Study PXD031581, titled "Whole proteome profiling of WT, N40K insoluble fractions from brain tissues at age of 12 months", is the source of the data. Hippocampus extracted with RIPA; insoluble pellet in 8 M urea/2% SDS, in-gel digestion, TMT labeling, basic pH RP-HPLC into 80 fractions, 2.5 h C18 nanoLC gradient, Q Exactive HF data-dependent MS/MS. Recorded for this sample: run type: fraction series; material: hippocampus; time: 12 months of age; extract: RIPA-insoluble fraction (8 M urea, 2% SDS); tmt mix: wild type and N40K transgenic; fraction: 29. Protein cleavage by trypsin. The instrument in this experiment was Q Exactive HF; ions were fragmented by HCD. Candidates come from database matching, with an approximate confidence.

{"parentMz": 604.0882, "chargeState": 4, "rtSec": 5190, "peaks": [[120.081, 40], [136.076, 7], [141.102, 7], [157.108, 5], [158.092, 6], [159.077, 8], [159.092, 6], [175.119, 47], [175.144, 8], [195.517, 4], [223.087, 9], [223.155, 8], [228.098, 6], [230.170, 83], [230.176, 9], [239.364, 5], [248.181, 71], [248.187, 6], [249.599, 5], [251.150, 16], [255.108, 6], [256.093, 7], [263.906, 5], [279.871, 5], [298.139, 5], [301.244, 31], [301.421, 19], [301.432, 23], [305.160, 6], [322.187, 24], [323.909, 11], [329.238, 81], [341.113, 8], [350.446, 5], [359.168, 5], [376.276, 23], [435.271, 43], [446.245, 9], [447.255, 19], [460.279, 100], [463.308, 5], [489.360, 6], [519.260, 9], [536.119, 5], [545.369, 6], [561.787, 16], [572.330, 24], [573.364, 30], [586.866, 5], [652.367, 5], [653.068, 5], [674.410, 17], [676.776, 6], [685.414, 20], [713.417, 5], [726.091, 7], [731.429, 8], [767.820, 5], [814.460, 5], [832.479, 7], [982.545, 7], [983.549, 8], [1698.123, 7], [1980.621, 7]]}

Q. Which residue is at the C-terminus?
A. It is arginine (R).

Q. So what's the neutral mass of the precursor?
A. 2412.324 Da [(m/z − 1.00728) × 4].

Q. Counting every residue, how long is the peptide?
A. A total of 19 residues.

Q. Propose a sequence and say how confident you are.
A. [TMT6plex]-VMLTGTLSDRQPAELHLFR
Chance of being right: 99%

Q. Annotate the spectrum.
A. immonium F 120.08, y1-H2O 157.11, y1-NH3 158.09, int TG 159.08, y1 175.12, int LH-CO 223.16, whole tag 230.17, int LH 251.15, int PAE 298.14, a1 301.24, y2-NH3 305.16, y2 322.19, b1 329.24, int SDR 359.17, y3 435.27, b2 460.28, a3 545.37, y4 572.33, b3 573.36, b10 2+ 652.37, b4 674.41, y5 685.41, b5-H2O 713.42, b5 731.43, y6 814.46, b6 832.48, y8 982.55, y8 isotope 983.55

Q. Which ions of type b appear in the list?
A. b1, b2, b3, b4, b5, b6 and b10.